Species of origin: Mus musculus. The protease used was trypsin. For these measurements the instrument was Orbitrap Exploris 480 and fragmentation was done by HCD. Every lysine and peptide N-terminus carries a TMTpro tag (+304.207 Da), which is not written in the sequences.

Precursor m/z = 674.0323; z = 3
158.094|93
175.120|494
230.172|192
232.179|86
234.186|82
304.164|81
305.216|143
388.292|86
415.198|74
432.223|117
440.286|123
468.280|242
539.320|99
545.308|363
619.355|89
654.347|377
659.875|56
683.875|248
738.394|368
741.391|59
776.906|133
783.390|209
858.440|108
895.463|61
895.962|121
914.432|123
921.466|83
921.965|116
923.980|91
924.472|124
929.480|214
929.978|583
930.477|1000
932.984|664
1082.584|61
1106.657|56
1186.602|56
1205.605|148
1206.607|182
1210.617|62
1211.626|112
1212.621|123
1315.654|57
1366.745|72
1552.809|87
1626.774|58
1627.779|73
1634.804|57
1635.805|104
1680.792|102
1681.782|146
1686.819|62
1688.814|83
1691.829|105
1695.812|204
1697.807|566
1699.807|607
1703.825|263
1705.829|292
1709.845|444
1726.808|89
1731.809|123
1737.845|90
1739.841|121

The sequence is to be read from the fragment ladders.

Neutral precursor mass: 2019.075 Da, from m/z 674.0323 at charge 3+.

Series: y; read from: C-terminus; start: water plus a proton (19.018):
y1 175.120: +156.102 = R
y2 304.164: +129.044 = E
y3 432.223: +128.059 = Q
y4 545.308: +113.085 = L/I
y6 1106.657: +561.349 = a gap that may be E + K(+304.21) (this step gives no order)
y8 1366.745: +260.088 = a gap that may be E + M (this step gives no order)
y ion 1552.809: +186.064 = a gap that may be W, or A + D, or E + G (this step gives no order)
Last y ion to whole peptide (MH+): 467.27 = Y with the terminal +304.21

b ladder (N-terminus first), start = proton (1.007):
b1 468.280: +467.273 = Y with the terminal +304.21
b2 539.320: +71.040 = A
b3 654.347: +115.027 = D
b4 783.390: +129.043 = E
b5 914.432: +131.042 = M

These singly charged ions give only part of the sequence: YADEM[561.349]LQER. L is written for L/I.

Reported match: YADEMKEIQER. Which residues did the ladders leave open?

- K[+304.2071]E: calculated 561.345, observed 561.349
Calculated mass 2019.059 Da; observed 2019.075 Da.

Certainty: 99%
Assignments: 158.094: y1-NH3 | 175.120: y1 | 304.164: y2 | 305.216: tag ion | 415.198: y3-NH3 | 432.223: y3 | 440.286: a1 | 468.280: b1 | 539.320: b2 | 545.308: y4 | 619.355: y7++ | 654.347: b3 | 683.875: y8++ | 738.394: b7++ | 741.391: y9++ | 776.906: y10++ | 783.390: b4 | 914.432: b5 | 1106.657: y6 | 1366.745: y8 | 1552.809: y10